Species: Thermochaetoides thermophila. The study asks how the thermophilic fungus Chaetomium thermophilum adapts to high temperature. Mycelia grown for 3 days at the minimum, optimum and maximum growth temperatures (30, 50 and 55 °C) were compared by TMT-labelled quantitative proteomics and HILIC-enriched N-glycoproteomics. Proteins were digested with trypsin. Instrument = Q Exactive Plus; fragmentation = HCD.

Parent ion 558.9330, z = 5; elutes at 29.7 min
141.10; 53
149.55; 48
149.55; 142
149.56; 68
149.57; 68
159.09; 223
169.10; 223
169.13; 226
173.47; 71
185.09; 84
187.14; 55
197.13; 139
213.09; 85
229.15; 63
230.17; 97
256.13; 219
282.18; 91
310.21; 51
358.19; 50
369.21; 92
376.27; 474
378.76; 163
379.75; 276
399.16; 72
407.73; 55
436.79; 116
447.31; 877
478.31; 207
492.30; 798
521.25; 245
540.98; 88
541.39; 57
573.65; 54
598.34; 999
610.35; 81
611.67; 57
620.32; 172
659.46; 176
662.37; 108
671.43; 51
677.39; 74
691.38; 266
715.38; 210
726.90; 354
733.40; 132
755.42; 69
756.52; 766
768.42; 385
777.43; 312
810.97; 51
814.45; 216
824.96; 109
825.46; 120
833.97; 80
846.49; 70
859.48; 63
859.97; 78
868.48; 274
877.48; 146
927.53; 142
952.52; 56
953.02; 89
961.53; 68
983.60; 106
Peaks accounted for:
* 376.27 = y1+ +K[TMT6plex]
* 447.31 = y2+ +A
* 659.46 = y4+ +VL
* 756.52 = y5+ +P
* 378.76 = y5++
* 379.75 = b3++ +[TMT6plex]-GK[TMT6plex]N
* 983.60 = b5+ +PQ
* 492.30 = b5++
* 598.34 = b7++ +PD
* 691.38 = b8++ +W
* 726.90 = b9++ +A
* 777.43 = b10++ +T
* 833.97 = b11++ +I
* 877.48 = b12++ +S
* 961.53 = b14++ +PA
* 768.42 = b10-H2O++
* 824.96 = b11-H2O++
* 868.48 = b12-H2O++
* 952.52 = b14-H2O++
* 141.10 = int. PA-CO
* 169.10 = int. PA
* 169.13 = int. PV-CO
* 185.09 = int. SP
* 197.13 = int. PV
* 213.09 = int. PD
* 256.13 = int. SPA
* 282.18 = int. PAL
* 310.21 = int. LPV
* 369.21 = int. ISPA
* 399.16 = int. PDW
* 159.09 = imm W
* 230.17 = whole tag
* 825.46 = b11-H2O++ isotope
* 953.02 = b14-H2O++ isotope
Interpretation: [TMT6plex]-GK[TMT6plex]NPQPDWATISPALPVLAK[TMT6plex] (0.99)
Monoisotopic mass: 2789.6412 Da
Precursor error: -4.5 ppm
Cleavages seen: 13 of 19
Taxon: Chaetomium thermophilum
Measured neutral mass: 2789.629 Da
Residues the ladder does not order: G1-N3, P4-Q5, P6-D7, P13-A14, V17-L18